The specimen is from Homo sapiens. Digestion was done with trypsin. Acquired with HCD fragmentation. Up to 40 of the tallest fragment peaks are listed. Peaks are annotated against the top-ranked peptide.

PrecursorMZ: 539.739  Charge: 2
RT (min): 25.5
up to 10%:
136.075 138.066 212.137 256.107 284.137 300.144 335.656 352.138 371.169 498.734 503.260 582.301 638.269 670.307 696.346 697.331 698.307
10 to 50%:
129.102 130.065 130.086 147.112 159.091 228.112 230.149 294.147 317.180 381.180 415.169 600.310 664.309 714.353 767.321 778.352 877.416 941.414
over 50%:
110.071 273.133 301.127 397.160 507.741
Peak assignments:
147.112	y1 +K
294.147	y2 +M(+15.99)
381.180	y3 +S
664.309	y5 +PW
778.352	y6 +N
941.414	y7 +Y
301.127	b2 +HY
415.169	b3 +N
698.307	b5 +PW
129.102	y1-H2O
130.086	y1-NH3
230.149	y2-CH4SO
317.180	y3-CH4SO
503.260	y4-CH4SO
600.310	y5-CH4SO
714.353	y6-CH4SO
877.416	y7-CH4SO
397.160	b3-H2O
767.321	b6-H2O
273.133	a2
670.307	a5
507.741	precursor-CH4SO 2+
284.137	PW internal
371.169	PWS internal
110.071	Imm-H
136.075	Imm-Y
159.091	Imm-W
Hits:
1. HYNPWSM(+15.99)K [0.99]
Molecular formula: C49H67N13O13S
Calculated monoisotopic mass: 1077.4702 Da
Intensity explained: 88%
Taxon: Homo sapiens
Observed mass: 1077.463 Da
Order taken from the database: P4-W5